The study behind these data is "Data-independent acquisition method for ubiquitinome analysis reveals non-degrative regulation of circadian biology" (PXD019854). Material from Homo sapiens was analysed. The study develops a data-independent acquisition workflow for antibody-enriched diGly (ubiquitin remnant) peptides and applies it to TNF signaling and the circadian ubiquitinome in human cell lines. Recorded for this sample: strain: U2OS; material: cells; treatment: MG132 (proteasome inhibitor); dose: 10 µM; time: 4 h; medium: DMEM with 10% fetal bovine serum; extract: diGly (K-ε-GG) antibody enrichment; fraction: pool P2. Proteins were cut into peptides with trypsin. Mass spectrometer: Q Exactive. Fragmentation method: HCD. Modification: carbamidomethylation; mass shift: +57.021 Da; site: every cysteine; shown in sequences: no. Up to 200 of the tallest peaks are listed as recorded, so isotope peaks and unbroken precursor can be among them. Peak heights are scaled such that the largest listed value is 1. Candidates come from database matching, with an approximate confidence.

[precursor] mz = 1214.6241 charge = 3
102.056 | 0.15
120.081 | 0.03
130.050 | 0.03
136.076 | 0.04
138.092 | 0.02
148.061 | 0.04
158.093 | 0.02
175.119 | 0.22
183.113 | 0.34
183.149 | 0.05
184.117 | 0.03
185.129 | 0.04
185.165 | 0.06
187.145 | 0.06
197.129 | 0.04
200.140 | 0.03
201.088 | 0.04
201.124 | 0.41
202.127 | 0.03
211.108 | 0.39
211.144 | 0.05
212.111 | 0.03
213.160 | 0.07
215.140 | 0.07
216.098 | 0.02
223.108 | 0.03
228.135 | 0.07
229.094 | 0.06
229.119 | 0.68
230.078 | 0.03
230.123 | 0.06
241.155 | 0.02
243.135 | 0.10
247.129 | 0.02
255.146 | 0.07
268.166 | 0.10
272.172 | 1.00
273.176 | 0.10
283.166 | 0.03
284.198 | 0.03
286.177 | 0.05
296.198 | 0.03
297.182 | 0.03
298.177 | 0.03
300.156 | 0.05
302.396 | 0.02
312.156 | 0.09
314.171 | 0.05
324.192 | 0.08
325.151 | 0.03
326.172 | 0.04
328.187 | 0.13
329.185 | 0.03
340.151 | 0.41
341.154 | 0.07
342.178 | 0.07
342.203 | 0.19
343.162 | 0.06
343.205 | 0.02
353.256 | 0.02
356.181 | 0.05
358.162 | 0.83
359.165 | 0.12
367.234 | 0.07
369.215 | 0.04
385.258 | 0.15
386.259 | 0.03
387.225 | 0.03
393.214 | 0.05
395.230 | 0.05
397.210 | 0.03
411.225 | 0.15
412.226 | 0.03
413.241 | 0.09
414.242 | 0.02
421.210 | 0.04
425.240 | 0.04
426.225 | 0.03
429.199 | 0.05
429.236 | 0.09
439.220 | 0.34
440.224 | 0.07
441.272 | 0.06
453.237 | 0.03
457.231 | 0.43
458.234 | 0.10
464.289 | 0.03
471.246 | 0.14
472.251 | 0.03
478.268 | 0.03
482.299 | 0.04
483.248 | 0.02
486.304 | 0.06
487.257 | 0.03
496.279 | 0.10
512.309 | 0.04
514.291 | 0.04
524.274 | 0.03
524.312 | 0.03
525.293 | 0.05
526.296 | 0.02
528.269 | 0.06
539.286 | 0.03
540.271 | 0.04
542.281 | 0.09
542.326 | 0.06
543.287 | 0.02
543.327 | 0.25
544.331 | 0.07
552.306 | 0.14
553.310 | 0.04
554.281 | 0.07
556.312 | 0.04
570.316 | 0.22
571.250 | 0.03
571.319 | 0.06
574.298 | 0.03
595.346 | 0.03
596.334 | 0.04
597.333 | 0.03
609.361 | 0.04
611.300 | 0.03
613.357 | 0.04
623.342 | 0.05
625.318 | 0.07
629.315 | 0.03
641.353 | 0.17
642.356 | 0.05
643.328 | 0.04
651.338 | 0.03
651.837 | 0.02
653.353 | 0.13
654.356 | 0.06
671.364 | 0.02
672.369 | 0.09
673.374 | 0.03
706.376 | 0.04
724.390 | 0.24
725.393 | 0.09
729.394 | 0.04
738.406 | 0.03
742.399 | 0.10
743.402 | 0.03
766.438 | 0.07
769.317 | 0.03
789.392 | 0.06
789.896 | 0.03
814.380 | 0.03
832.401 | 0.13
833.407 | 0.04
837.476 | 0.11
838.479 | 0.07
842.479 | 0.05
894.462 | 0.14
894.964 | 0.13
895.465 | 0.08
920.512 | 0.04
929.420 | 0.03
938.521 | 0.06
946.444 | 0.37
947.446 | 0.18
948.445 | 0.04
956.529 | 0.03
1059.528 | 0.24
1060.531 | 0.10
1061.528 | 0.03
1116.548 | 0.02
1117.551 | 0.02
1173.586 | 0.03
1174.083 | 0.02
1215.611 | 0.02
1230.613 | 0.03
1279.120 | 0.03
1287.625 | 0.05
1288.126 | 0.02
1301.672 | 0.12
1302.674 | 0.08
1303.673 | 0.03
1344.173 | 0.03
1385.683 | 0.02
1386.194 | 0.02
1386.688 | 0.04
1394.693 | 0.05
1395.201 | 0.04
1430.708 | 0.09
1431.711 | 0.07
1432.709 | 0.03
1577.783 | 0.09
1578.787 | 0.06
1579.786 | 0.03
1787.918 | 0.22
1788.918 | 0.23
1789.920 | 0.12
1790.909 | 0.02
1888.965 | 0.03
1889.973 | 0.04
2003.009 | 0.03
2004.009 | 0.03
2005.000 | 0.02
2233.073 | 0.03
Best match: EVEVLATITLNNLNDNTPLFEK[GG]INCEGTIPR
Estimated confidence: confident
Not ruled out: none in contention
Modified residues: a diglycine remnant of ubiquitin on K22
Formula: C157H257N43O54S
Calculated monoisotopic mass: 3640.8407 Da
Share of listed intensity explained: 76%
Protein: Protocadherin Fat 1 (FAT1, Q14517)
Observed mass: 3640.850 Da
Fragment ions: 175.119 is y1 | 272.172 is y2 | 385.258 is y3 | 486.304 is y4 | 543.327 is y5 | 672.369 is y6 | 832.401 is y7 | 946.444 is y8 | 1059.528 is y9 | 1301.672 is y10 | 651.338 is y10++ | 1430.708 is y11 | 1577.783 is y12 | 789.392 is y12++ | 1787.918 is y14 | 894.462 is y14++ | 1888.965 is y15 | 2003.009 is y16 | 1116.548 is y18++ | 229.119 is b2 | 358.162 is b3 | 457.231 is b4 | 570.316 is b5 | 641.353 is b6 | 742.399 is b7 | 956.529 is b9 | 158.093 is y1-NH3 | 255.146 is y2-NH3 | 929.420 is y8-NH3 | 1385.683 is y23-NH3++ | 211.108 is b2-H2O | 340.151 is b3-H2O | 439.220 is b4-H2O | 552.306 is b5-H2O | 623.342 is b6-H2O | 724.390 is b7-H2O | 837.476 is b8-H2O | 938.521 is b9-H2O | 102.056 is a1 | 201.124 is a2 | 429.236 is a4 | 613.357 is a6 | 183.149 is int(PL-CO) | 185.129 is int(LA) | 185.165 is int(VL-CO) | 187.145 is int(TI-CO) | 197.129 is int(TI-H2O) | 200.140 is int(LN-CO) | 211.144 is int(PL) | 213.160 is int(VL) | 215.140 is int(TI) | 216.098 is int(NT) | 228.135 is int(LN) | 229.094 is int(NN) | 230.078 is int(ND) | 268.166 is int(LAT-H2O) | 284.198 is int(VLA) | 286.177 is int(LAT) | 324.192 is int(EVL-H2O) | 328.187 is int(VEV) | 329.185 is int(TLN) | 342.178 is int(LNN) | 342.203 is int(EVL) | 343.162 is int(LND) | 369.215 is int(GTIP) | 387.225 is int(ATIT) | 413.241 is int(EVLA) | 441.272 is int(VEVL) | 487.257 is int(PLFE) | 729.394 is int(PLFEK[GG]) | 842.479 is int(PLFEK[GG]I) | 120.081 is immonium F | 202.127 is a2 13C | 212.111 is b2-H2O 13C | 230.123 is b2 13C | 273.176 is y2 13C | 341.154 is b3-H2O 13C | 343.205 is int(EVL) 13C | 359.165 is b3 13C | 386.259 is y3 13C | 414.242 is int(EVLA) 13C | 440.224 is b4-H2O 13C | 458.234 is b4 13C | 544.331 is y5 13C | 553.310 is b5-H2O 13C | 571.319 is b5 13C | 642.356 is b6 13C | 651.837 is y10++ 13C | 673.374 is y6 13C | 725.393 is b7-H2O 13C | 743.402 is b7 13C | 789.896 is y12++ 13C | 833.407 is y7 13C | 838.479 is b8-H2O 13C | 894.964 is y14++ 13C | 895.465 is y14++ 13C2 | 947.446 is y8 13C | 948.445 is y8 13C2 | 1060.531 is y9 13C | 1061.528 is y9 13C2 | 1302.674 is y10 13C | 1303.673 is y10 13C2 | 1386.194 is y23-NH3++ 13C | 1386.688 is y23-NH3++ 13C2 | 1431.711 is y11 13C | 1432.709 is y11 13C2 | 1578.787 is y12 13C | 1579.786 is y12 13C2 | 1788.918 is y14 13C | 1789.920 is y14 13C2 | 1790.909 is y14 13C3 | 1889.973 is y15 13C | 2004.009 is y16 13C | 2005.000 is y16 13C2